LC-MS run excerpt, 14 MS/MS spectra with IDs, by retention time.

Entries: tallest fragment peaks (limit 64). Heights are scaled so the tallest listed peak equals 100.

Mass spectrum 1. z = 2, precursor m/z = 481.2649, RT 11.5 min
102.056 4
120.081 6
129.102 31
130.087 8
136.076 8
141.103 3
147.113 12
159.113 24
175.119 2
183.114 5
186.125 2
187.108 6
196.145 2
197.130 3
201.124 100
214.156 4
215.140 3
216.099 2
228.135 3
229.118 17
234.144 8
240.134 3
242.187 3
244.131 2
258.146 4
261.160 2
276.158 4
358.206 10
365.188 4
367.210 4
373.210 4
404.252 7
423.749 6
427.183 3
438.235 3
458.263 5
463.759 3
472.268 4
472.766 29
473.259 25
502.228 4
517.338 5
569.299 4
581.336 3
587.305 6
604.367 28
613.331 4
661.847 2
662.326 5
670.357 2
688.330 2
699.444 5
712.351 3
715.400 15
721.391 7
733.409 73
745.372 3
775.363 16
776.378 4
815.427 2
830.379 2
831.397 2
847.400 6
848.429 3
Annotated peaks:
147.113,y1
276.158,y2
404.252,y3
517.338,y4
604.367,y5
733.409,y6
367.210,y6 2+
423.749,y7 2+
229.118,b2
815.427,b7
129.102,y1-H2O
130.087,y1-NH3
258.146,y2-H2O
715.400,y6-H2O
358.206,y6-H2O 2+
427.183,b4-H2O
201.124,a2
242.187,internal LK
458.263,internal ESLK
102.056,imm(E)
Likeliest peptide: DIESLKEK
Assignment confidence: 0.99
Next best: n/a
Formula: C41H72N10O16
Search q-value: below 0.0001

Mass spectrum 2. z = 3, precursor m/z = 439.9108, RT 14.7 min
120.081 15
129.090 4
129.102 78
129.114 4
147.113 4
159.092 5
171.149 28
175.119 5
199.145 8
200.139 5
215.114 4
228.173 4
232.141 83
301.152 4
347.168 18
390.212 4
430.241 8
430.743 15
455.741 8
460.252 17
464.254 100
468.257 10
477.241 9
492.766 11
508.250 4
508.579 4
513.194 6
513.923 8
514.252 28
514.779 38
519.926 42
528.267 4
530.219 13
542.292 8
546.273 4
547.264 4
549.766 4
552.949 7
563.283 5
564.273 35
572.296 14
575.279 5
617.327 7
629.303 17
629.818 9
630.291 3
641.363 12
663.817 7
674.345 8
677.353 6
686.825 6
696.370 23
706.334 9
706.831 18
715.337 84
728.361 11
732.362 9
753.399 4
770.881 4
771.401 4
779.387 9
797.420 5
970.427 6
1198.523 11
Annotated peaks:
175.119,y1
390.212,y3
477.241,y4
564.273,y5
677.353,y6
542.292,b5
641.363,b6
572.296,b11 2+
546.273,y5-H2O
129.114,imm(R)
Likeliest peptide: NDKIAVISSTNR
Assignment confidence: 0.90
Next best: n/a
Formula: C54H96N18O20
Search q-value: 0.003
Likely interfering peptide: VVKGDNDTPRVDIDGR [z=4] - b2 199.145, y2 232.141, y3 347.168, y4 460.252, y5 575.279, y6 674.345, b7 728.361

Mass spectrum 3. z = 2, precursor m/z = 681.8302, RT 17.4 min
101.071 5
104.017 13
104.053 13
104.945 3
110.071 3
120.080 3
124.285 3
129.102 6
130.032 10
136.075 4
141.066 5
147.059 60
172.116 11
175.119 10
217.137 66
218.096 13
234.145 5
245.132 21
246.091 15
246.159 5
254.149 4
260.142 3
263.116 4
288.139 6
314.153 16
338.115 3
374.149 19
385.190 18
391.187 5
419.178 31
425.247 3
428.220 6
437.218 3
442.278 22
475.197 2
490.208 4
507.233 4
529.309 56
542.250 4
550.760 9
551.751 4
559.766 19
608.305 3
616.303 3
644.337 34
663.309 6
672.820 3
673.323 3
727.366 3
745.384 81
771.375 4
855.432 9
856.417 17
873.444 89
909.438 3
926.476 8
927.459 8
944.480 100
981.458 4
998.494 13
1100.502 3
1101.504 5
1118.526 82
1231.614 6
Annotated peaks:
175.119,y1
246.159,y2
442.278,y4
529.309,y5
644.337,y6
745.384,y7
873.444,y8
944.480,y9
1118.526,y10
559.766,y10 2+
1231.614,y11
616.303,y11 2+
245.132,b2
419.178,b3
425.247,y4-NH3
855.432,y8-H2O
856.417,y8-NH3
428.220,y8-H2O 2+
926.476,y9-H2O
927.459,y9-NH3
1101.504,y10-NH3
550.760,y10-H2O 2+
217.137,a2
391.187,a3
672.820,parent-H2O 2+
673.323,parent-NH3 2+
218.096,internal C[+71.0371]A-CO
246.091,internal C[+71.0371]A
260.142,internal LC[+71.0371]-CO
288.139,internal LC[+71.0371]
374.149,internal C[+71.0371]AQ
475.197,internal C[+71.0371]AQT
101.071,imm(Q)
104.053,imm(M)
Likeliest peptide: MLC[+71.0371]AQTDSPVAR
Assignment confidence: 0.90
Next best: n/a

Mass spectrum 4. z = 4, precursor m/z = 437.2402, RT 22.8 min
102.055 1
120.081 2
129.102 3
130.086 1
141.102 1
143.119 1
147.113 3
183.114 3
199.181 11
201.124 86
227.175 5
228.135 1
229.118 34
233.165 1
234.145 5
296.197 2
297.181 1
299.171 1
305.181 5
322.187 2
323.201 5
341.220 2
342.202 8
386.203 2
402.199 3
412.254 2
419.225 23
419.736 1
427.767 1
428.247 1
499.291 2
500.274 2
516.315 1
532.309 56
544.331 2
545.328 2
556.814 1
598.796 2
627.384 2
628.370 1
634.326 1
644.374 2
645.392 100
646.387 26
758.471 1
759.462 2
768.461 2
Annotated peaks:
147.113,y1
183.114,y3 2+
500.274,y9 2+
556.814,y10 2+
634.326,b6
129.102,y1-H2O
130.086,y1-NH3
532.309,y5-NH3
102.055,imm(E)
120.081,imm(F)
Likeliest peptide: KAFGTEIANHQAIAFK
Assignment confidence: 0.90
Next best: n/a
Formula: C80H124N22O22
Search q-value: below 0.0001
Likely interfering peptide: DLLINASK [z=2] - b2 229.118, y2 234.145, y3 305.181, b3 342.202, y4 419.225, y6 645.392

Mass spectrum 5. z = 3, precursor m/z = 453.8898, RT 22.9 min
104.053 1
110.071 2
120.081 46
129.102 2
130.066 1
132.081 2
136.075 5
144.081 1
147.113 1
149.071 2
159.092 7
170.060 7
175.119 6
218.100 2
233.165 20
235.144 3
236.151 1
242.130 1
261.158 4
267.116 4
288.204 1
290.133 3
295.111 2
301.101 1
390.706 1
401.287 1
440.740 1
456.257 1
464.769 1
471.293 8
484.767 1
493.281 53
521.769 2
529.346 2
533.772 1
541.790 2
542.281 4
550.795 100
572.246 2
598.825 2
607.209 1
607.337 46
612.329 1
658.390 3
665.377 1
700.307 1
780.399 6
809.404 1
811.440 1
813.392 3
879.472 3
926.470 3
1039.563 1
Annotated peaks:
147.113,y1
261.158,y2
471.293,y4
236.151,y4 2+
665.377,y6
780.399,y7
390.706,y7 2+
879.472,y8
521.769,y9 2+
129.102,y1-H2O
290.133,a2
104.053,imm(M)
110.071,imm(H)
136.075,imm(Y)
159.092,imm(W)
Likeliest peptide: WMYVDGHPINK
Assignment confidence: 0.90
Next best: n/a
Formula: C63H90N16O16S
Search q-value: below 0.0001

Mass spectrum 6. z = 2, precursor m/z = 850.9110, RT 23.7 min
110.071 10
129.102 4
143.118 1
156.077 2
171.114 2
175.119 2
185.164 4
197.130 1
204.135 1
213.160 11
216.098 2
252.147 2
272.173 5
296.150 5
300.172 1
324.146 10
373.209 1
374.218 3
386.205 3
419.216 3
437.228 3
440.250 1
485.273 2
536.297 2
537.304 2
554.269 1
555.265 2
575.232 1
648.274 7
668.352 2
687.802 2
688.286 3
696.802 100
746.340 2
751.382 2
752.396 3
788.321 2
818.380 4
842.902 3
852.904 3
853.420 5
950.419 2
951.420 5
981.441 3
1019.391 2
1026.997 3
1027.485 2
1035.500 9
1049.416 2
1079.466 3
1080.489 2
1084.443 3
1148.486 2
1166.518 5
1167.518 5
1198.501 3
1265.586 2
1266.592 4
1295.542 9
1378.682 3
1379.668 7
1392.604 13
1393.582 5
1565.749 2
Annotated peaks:
204.135,y2
950.419,y8
324.146,b2
437.228,b3
536.297,b4
751.382,b7
129.102,y1-H2O
1148.486,y11-NH3
419.216,b3-H2O
554.269,b10-H2O 2+
296.150,a2
110.071,imm(H)
Likeliest peptide: HWLVSGAPNYNEEGK
Assignment confidence: 0.90
Next best: n/a
Formula: C76H109N21O24
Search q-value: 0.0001

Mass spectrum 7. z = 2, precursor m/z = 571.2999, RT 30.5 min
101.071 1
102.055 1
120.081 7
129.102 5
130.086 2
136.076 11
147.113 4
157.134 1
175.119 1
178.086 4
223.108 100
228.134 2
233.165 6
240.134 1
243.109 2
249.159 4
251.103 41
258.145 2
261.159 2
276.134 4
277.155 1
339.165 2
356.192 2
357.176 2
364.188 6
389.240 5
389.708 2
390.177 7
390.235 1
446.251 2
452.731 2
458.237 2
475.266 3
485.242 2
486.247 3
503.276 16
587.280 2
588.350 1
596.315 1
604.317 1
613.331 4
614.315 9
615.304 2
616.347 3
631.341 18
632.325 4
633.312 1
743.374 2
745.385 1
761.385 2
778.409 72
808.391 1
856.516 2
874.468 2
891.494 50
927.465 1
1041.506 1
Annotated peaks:
147.113,y1
389.240,y3
631.341,y5
778.409,y6
389.708,y6 2+
891.494,y7
446.251,y7 2+
251.103,b2
364.188,b3
129.102,y1-H2O
130.086,y1-NH3
258.145,y2-H2O
613.331,y5-H2O
614.315,y5-NH3
761.385,y6-NH3
874.468,y7-NH3
223.108,a2
228.134,internal NL
233.165,internal IF-CO
243.109,internal QN
249.159,internal YI-CO
261.159,internal IF
276.134,internal FQ
277.155,internal YI
339.165,internal NLE-H2O
356.192,internal QNL
357.176,internal NLE
390.177,internal FQN
101.071,imm(Q)
102.055,imm(E)
120.081,imm(F)
136.076,imm(Y)
Likeliest peptide: SYIFQNLEK
Assignment confidence: 0.99
Next best: n/a
Formula: C53H80N12O16
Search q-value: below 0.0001

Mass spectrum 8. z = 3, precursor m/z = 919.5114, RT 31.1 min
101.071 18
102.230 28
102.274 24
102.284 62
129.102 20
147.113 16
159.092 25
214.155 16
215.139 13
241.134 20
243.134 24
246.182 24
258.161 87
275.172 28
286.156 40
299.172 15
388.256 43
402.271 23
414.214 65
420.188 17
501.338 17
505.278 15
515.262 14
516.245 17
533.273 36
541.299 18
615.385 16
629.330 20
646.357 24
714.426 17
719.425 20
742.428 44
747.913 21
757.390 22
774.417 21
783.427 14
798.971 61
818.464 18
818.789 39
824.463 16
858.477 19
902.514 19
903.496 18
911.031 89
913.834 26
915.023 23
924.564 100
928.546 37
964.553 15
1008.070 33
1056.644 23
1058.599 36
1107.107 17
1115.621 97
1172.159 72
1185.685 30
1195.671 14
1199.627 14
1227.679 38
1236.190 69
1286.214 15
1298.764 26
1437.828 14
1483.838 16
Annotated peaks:
714.426,y7
924.564,y9
719.425,y13 2+
858.477,y15 2+
915.023,y16 2+
964.553,y17 2+
1008.070,y18 2+
1058.599,y19 2+
1115.621,y20 2+
1172.159,y21 2+
1236.190,y22 2+
824.463,y22 3+
286.156,b2
414.214,b3
1107.107,y20-NH3 2+
1227.679,y22-NH3 2+
258.161,a2
913.834,parent-NH3 3+
299.172,internal QGI
101.071,imm(Q)
159.092,imm(W)
Likeliest peptide: WVQINTSVIYDKEQKPIGAQGIIR
Assignment confidence: 0.90
Next best: n/a
Formula: C125H202N34O36
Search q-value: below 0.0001
Likely interfering peptide: EIIGQLEKGQVLEGVVK [z=2] - y1 147.113, b2 243.134, y2 246.182, y4 402.271, b5 541.299, b7 783.427, y9 928.546, y10 1056.644, y11 1185.685, b11 1195.671, y12 1298.764

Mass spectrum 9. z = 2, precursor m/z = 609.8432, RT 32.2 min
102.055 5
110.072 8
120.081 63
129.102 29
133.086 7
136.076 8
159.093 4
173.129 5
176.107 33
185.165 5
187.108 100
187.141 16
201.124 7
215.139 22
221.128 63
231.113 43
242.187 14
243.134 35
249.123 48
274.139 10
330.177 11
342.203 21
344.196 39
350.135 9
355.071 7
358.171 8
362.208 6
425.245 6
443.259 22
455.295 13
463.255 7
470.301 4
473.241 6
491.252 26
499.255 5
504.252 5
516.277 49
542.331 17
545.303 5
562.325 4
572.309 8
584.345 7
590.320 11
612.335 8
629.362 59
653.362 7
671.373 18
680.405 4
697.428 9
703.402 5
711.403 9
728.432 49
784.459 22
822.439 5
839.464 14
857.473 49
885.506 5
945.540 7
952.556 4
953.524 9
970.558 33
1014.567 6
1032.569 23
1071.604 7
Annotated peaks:
187.108,y2
274.139,y3
516.277,y5
629.362,y6
728.432,y7
857.473,y8
970.558,y9
1071.604,y10
249.123,b2
362.208,b3
491.252,b4
590.320,b5
703.402,b6
945.540,b8
1032.569,b9
499.255,y5-NH3
612.335,y6-NH3
711.403,y7-NH3
839.464,y8-H2O
953.524,y9-NH3
231.113,b2-H2O
344.196,b3-H2O
473.241,b4-H2O
572.309,b5-H2O
1014.567,b9-H2O
221.128,a2
463.255,a4
562.325,a5
215.139,internal TL
242.187,internal LK
243.134,internal LE
330.177,internal KNS
342.203,internal LEV
443.259,internal LKNS
455.295,internal VLKN
102.055,imm(E)
120.081,imm(F)
Likeliest peptide: FTLEVLKNSPA
Assignment confidence: 0.99
Next best: n/a
Formula: C56H91N13O17
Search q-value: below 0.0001

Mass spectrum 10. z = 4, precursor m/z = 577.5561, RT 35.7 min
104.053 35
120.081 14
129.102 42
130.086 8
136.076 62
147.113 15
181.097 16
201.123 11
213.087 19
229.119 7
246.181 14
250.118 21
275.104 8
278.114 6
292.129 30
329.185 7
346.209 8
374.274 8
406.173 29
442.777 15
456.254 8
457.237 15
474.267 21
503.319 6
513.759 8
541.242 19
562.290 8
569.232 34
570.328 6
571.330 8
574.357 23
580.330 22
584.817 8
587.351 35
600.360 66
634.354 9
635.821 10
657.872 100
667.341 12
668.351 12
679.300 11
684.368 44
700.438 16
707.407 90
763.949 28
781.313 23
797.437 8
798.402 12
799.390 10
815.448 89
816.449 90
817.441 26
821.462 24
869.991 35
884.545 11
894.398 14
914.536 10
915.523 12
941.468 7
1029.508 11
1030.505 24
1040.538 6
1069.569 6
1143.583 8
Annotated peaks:
147.113,y1
246.181,y2
374.274,y3
503.319,y4
574.357,y5
600.360,y10 2+
657.872,y11 2+
707.407,y12 2+
763.949,y13 2+
821.462,y14 2+
869.991,y15 2+
580.330,y15 3+
292.129,b2
406.173,b3
569.232,b4
781.313,b6
894.398,b7
129.102,y1-H2O
130.086,y1-NH3
275.104,b2-NH3
541.242,a4
201.123,internal DI-CO
213.087,internal PD
229.119,internal DI
250.118,internal NY-CO
278.114,internal NY
329.185,internal AEK
136.076,imm(Y)
Likeliest peptide: YQNYPDIVDLRNEIAEKVK
Assignment confidence: 0.99
Next best: n/a
Formula: C103H163N27O33
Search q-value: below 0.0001
Likely interfering peptide: KLNVDNMVDLLQQAK [z=3] - y3 346.209, y4 474.267, b5 570.328, y5 587.351, b6 684.368, y6 700.438, y8 914.536, b9 1029.508

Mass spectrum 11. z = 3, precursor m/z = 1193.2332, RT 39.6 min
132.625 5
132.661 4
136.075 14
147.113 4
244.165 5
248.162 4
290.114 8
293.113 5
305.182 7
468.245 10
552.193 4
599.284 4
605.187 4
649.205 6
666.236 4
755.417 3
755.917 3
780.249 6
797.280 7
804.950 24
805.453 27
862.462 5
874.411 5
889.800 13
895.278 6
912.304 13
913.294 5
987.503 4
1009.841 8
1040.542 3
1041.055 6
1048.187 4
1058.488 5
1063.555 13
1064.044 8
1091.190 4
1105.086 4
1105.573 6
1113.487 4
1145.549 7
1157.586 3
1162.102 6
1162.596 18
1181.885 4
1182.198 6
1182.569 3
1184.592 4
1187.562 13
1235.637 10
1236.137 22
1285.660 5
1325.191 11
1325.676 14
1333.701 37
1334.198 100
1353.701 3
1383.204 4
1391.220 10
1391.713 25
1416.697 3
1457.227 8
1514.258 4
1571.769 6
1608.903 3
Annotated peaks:
147.113,y1
248.162,y2
305.182,y3
468.245,y4
599.284,y5
874.411,y8
987.503,y9
1157.586,y11
1353.701,y13
755.417,y14 2+
1608.903,y15
804.950,y15 2+
862.462,y16 2+
1040.542,y19 2+
1105.086,y20 2+
1162.102,y21 2+
1235.637,y22 2+
1333.701,y24 2+
1391.220,y25 2+
552.193,b5
666.236,b6
797.280,b7
912.304,b8
1325.191,y24-NH3 2+
290.114,b3-H2O
649.205,b6-NH3
780.249,b7-NH3
895.278,b8-NH3
1187.562,parent-NH3 3+
136.075,imm(Y)
755.917,y14 2+ isotope
805.453,y15 2+ isotope
1236.137,y22 2+ isotope
1334.198,y24 2+ isotope
1391.713,y25 2+ isotope
Likeliest peptide: GSYEDNMDPVFNENNKDVRPVLGIGAFMYGTK
Assignment confidence: 0.99
Next best: n/a
Formula: C157H237N41O51S2
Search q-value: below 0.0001

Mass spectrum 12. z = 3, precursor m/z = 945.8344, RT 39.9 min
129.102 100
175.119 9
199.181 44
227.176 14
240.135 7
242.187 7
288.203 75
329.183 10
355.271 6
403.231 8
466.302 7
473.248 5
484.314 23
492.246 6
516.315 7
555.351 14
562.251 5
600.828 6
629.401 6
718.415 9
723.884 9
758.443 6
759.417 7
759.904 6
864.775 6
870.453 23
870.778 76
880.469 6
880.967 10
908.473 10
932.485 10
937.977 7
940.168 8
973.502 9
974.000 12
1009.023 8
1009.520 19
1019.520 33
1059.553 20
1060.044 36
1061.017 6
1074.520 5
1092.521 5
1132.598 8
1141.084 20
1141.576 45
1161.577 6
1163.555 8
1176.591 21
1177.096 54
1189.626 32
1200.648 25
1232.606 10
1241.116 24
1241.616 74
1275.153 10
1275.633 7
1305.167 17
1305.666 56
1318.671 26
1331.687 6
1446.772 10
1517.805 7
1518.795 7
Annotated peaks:
175.119,y1
288.203,y2
403.231,y3
516.315,y4
629.401,y5
758.443,y6
932.485,y7
1019.520,y8
1132.598,y9
1189.626,y10
1446.772,y12
723.884,y12 2+
880.469,y15 2+
937.977,y16 2+
973.502,y17 2+
1009.023,y18 2+
1059.553,y19 2+
1141.084,y20 2+
1176.591,y21 2+
1241.116,y22 2+
1305.167,y23 2+
227.176,b2
355.271,b3
484.314,b4
555.351,b5
718.415,b6
759.417,b14 2+
1232.606,y22-NH3 2+
466.302,b4-H2O
199.181,a2
940.168,parent-NH3 3+
242.187,internal IK
329.183,internal KEA
492.246,internal KEAY
880.967,y15 2+ isotope
974.000,y17 2+ isotope
1009.520,y18 2+ isotope
1141.576,y20 2+ isotope
1177.096,y21 2+ isotope
Likeliest peptide: IIKEAYTAADELAKEGISC[+71.0371]EIIDLR
Assignment confidence: 0.90
Next best: n/a

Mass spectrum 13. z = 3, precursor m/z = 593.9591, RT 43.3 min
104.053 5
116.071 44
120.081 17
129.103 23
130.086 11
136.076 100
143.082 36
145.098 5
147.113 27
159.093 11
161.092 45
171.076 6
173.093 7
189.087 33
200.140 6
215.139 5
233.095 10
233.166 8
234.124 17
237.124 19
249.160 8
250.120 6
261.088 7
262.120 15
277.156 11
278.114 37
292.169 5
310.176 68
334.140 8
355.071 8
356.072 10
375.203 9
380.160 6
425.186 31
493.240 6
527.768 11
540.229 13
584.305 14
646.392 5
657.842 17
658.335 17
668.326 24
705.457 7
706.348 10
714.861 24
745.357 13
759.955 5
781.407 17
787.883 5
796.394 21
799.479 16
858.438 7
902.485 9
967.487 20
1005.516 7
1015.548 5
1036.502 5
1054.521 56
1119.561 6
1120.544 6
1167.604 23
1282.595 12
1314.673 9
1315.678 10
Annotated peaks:
147.113,y1
310.176,y2
540.229,y4
668.326,y5
781.407,y6
967.487,y7
1054.521,y8
527.768,y8 2+
1167.604,y9
584.305,y9 2+
1314.673,y10
657.842,y10 2+
714.861,y11 2+
796.394,y12 2+
189.087,b2
129.103,y1-H2O
130.086,y1-NH3
1036.502,y8-H2O
706.348,y11-NH3 2+
787.883,y12-NH3 2+
171.076,b2-H2O
334.140,b3-H2O
161.092,a2
234.124,internal NF-CO
250.120,internal YN-CO
262.120,internal NF
278.114,internal YN
375.203,internal NFL
120.081,imm(F)
136.076,imm(Y)
159.093,imm(W)
1315.678,y10 isotope
Likeliest peptide: STYNFLSWLKDDYK
Assignment confidence: 0.99
Next best: n/a
Formula: C84H118N18O25
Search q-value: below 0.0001

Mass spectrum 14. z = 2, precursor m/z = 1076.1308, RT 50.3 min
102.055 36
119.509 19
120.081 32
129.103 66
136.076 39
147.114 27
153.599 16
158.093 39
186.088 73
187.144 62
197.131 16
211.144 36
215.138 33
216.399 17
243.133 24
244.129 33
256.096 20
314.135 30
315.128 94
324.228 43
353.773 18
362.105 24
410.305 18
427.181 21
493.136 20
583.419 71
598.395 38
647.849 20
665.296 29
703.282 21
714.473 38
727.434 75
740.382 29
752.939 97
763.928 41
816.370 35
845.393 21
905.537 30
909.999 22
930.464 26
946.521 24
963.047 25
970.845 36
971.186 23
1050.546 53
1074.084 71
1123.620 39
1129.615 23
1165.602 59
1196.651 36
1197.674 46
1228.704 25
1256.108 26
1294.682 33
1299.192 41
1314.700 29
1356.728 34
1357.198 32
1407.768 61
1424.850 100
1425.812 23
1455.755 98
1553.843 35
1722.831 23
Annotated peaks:
147.114,y1
1129.615,y9
1228.704,y10
1553.843,y13
905.537,y15 2+
963.047,y16 2+
598.395,b5
727.434,b6
946.521,b16 2+
129.103,y1-H2O
1407.768,y12-NH3
102.055,imm(E)
Likeliest peptide: IIDKKEPVVWDILENVLK
Assignment confidence: 0.90
Next best: n/a
Formula: C101H167N23O28
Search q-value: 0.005

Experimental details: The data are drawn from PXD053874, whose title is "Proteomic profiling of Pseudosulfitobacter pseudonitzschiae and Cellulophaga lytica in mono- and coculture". Organisms in this study: Cellulophaga lytica and Pseudosulfitobacter pseudonitzschiae. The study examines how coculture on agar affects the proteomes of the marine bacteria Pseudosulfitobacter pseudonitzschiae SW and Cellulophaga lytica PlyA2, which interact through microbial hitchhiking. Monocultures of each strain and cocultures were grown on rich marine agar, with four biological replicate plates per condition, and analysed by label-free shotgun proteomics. Cells harvested from RMAR agar plates, lysed in SDS/DTT buffer by sonication, digested using protein aggregation capture on microparticles; nano-LC (nLC1000) Orbitrap Exploris 480 data-dependent MS/MS, label-free quantification with MaxQuant. Sample conditions: material: cells from agar colonies; medium: RMAR agar (1.2% agar). The proteins underwent trypsin digestion. Instrument: Orbitrap Exploris 480 (fragmentation by HCD).